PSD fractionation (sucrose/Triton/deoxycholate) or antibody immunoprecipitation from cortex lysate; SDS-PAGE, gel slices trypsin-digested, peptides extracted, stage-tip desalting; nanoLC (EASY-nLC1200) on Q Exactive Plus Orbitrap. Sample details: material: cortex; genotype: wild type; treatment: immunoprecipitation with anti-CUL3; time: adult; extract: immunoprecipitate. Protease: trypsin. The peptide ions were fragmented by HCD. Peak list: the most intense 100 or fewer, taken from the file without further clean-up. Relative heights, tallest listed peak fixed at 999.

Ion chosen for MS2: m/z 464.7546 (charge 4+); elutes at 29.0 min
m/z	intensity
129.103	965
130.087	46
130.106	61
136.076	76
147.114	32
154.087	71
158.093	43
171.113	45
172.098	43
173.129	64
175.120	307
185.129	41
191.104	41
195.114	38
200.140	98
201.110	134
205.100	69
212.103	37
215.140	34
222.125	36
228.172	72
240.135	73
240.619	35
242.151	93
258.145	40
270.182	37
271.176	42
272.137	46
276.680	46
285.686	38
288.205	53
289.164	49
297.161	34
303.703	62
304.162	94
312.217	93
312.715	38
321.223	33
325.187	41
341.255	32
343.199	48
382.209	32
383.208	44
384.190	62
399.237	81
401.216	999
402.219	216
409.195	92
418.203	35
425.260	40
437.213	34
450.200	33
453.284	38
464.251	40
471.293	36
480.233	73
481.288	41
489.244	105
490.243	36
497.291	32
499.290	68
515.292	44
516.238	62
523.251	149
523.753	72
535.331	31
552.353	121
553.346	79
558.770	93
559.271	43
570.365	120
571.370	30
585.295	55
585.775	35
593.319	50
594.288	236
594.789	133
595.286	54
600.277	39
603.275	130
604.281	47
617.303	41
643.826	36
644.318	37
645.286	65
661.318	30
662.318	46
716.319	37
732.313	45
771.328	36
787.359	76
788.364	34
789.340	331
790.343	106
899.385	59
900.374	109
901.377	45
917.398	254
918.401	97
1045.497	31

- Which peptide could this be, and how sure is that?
  #1 VKIQTVAAKQGESDPER: high

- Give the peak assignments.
  * 401.216 = y_3
* 789.340 = y_7
* 175.120 = y_1
* 917.398 = y_8
* 594.288 = y_11^2
* 402.219 = y_3 isotope
* 523.251 = y_9^2
* 201.110 = y_3^2
* 594.789 = y_11^2 isotope
* 603.275 = y_5
* 552.353 = b_5-H2O
* 570.365 = b_5
* 900.374 = y_8-NH3
* 790.343 = y_7 isotope
* 200.140 = int AK
* 918.401 = y_8 isotope
* 304.162 = y_2
* 242.151 = int IQ
* 558.770 = y_10^2
* 399.237 = int AAKQ
* 228.172 = b_2
* 523.753 = y_9^2 isotope
* 516.238 = y_4
* 384.190 = y_3-NH3
* 899.385 = y_8-H2O
* 595.286 = y_11^2 2nd isotope
* 343.199 = int IQT
* 604.281 = y_5 isotope
* 276.680 = b_5-H2O^2
* 901.377 = y_8-NH3 isotope
* 732.313 = y_6
* 171.113 = int VA
* 383.208 = y_3-H2O
* 158.093 = y_1-NH3
* 559.271 = y_10^2 isotope
* 271.176 = int AAK
* 325.187 = int IQT-H2O
* 285.686 = b_5^2
* 471.293 = int KIQT
* 771.328 = y_7-H2O
* 643.826 = y_12^2
* 585.775 = y_11-NH3^2
* 450.200 = y_8-H2O^2
* 341.255 = b_3
* 1045.497 = y_9
* 571.370 = b_5 isotope

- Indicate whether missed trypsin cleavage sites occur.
  2 skipped, after K2 and K9.